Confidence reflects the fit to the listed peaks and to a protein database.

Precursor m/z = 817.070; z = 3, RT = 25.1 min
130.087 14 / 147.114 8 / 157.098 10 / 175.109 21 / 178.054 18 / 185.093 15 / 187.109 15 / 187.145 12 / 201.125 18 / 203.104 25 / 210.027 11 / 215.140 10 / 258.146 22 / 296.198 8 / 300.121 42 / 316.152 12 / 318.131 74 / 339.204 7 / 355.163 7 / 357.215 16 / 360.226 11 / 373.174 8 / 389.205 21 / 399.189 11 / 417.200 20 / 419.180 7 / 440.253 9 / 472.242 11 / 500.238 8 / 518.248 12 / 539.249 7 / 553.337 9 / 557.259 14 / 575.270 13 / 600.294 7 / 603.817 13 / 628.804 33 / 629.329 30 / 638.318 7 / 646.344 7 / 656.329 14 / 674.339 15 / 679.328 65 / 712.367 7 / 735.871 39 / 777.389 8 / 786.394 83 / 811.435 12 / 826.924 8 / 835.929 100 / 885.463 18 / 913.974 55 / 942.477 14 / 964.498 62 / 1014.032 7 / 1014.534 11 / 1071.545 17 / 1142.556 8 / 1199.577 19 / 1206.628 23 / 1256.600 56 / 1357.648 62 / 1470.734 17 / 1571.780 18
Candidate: unassigned
Precursor neutral mass: 2448.188 Da

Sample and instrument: Sample origin: Candidatus Kuenenia stuttgartensis. Sample details: run type: fraction series; strain: CSTR1; material: cell extract; extract: size exclusion fraction F17 (0.5 mL); fraction: F17. The protease here was trypsin. MS instrument: Orbitrap Fusion | fragmentation: HCD.